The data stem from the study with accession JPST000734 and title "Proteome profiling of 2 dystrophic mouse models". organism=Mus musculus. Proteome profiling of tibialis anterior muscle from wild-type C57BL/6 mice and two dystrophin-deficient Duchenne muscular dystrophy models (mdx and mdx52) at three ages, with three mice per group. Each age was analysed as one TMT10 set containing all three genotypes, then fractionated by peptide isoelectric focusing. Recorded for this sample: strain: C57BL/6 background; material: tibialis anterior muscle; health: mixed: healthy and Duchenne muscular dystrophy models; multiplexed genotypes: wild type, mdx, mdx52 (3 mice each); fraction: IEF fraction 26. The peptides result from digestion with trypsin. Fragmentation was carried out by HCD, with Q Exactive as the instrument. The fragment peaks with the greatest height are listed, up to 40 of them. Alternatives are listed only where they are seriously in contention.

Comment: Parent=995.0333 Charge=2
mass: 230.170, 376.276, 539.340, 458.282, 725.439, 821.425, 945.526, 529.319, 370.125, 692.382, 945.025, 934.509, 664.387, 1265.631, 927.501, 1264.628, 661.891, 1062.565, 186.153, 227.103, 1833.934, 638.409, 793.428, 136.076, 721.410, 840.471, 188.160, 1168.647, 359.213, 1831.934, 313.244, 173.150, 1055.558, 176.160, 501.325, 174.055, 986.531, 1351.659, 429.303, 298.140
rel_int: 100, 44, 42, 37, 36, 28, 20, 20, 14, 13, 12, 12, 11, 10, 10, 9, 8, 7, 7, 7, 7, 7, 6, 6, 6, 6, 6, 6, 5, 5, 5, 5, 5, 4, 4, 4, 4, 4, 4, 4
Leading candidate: [TMT6plex]-K[Succinyl]AYELQSDSVYK[TMT6plex]
Assignment confidence: 0.90
Other candidates: -
Molecular formula: C84[13C]8H143N17[15N]2O29 | Error: +0.6 ppm | Matched intensity: 77% | Backbone bonds with an ion: 11 of 11 | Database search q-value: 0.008 | Observed mass: 1988.052 Da
Peak annotations: 230.170 -> tag ion, 376.276 -> y1, 539.340 -> y2, 458.282 -> b1, 725.439 -> y4, 821.425 -> b4, 529.319 -> b2, 692.382 -> b3, 934.509 -> b5, 664.387 -> a3, 1265.631 -> b8 isotope, 927.501 -> y6, 1264.628 -> b8, 1062.565 -> b6, 638.409 -> y3, 793.428 -> a4, 136.076 -> imm Y, 840.471 -> y5, 1168.647 -> y8, 1055.558 -> y7, 501.325 -> a2, 1351.659 -> b9